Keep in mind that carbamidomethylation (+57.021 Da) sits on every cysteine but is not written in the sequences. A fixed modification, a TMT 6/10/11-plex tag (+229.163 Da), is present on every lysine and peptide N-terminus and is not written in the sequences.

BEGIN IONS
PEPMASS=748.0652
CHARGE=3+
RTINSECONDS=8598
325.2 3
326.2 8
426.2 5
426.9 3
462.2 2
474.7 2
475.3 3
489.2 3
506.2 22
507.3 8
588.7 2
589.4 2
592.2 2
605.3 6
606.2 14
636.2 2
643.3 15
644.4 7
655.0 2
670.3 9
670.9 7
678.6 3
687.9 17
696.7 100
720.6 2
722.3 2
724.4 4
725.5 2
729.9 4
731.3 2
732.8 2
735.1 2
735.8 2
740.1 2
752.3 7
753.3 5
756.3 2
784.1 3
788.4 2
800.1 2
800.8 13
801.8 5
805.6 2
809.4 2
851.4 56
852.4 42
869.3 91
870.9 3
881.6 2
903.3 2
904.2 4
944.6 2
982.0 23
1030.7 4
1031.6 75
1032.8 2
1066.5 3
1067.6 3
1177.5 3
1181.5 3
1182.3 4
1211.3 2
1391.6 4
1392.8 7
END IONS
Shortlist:
#1 EVFFVPLDYFLHPQVY (firm, 99%)
Chemical formula: C110[13C]4H157N20[15N]O26; Precursor error: +1.1 ppm; Bonds covered: 11 of 15; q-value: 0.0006; Order not fixed by the main ion series: E1-F3, P6-L7, P13-Q14
Peaks accounted for:
489.2: y4-NH3
506.2: y4
507.3: y4 isotope
588.7: b8 2+
605.3: b3
643.3: y5
644.4: y5 isotope
670.3: b9 2+
696.7: y11 2+
724.4: a4
752.3: b4
756.3: y6
800.8: b11 2+
851.4: b5
869.3: b12 2+
903.3: y7
982.0: b14 2+
1031.6: b15 2+
1066.5: y8
1181.5: y9
1391.6: y11

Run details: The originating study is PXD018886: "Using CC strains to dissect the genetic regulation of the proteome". organism=Mus musculus. The sample: material: liver; strain: Collaborative Cross inbred strains (mixed); mixed: 10 Collaborative Cross mice of both sexes plus pooled reference channel. The digesting enzyme was trypsin. The fragmentation method was CID, and the measurements were made on Orbitrap Fusion Lumos. Fragment tolerance: 0.5 m/z.